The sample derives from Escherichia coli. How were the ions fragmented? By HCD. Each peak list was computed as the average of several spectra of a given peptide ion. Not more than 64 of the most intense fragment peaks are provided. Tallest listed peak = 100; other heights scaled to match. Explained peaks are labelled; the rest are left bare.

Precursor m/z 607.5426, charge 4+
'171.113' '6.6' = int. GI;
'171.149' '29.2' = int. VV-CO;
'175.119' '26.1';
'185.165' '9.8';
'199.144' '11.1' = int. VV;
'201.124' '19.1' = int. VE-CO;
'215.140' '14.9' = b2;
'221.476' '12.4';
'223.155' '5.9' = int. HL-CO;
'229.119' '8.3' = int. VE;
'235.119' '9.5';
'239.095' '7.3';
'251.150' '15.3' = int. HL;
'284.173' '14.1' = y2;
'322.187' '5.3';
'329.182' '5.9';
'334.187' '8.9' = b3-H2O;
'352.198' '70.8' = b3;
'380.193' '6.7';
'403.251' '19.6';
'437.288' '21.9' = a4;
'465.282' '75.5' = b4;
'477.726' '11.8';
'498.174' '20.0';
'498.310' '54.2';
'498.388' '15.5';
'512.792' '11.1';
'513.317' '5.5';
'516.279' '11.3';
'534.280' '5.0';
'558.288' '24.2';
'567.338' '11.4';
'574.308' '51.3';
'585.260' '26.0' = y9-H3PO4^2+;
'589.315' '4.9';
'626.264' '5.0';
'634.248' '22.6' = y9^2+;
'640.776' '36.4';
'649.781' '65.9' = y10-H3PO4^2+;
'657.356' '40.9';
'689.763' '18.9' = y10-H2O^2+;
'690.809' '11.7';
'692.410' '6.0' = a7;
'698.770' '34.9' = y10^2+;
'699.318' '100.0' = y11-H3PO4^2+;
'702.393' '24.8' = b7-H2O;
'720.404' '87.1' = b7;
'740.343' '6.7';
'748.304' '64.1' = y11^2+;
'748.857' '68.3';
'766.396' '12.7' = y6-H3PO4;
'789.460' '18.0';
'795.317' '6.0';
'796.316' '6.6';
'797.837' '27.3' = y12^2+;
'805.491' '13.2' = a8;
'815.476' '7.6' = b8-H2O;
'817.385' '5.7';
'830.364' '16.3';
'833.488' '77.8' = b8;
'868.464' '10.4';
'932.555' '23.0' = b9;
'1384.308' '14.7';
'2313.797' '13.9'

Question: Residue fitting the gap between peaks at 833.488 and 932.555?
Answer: It works out to 99.067, which fits valine (V) (residue mass 99.068).

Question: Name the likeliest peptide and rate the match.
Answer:
#1 ITHLPTGIVVEC(cam)QDERS(ph)QHK (very strong)

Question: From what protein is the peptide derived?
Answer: Peptide chain release factor RF1 (prfA, P0A7I0), residues 246 to 265.

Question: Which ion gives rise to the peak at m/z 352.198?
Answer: Assignment for m/z 352.198: b3, i.e. the first 3 residues (ITH), charge 1+.

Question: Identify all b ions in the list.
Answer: b2, b3, b4, b7, b8 and b9.

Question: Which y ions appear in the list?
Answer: y2, y9, y10, y11 and y12.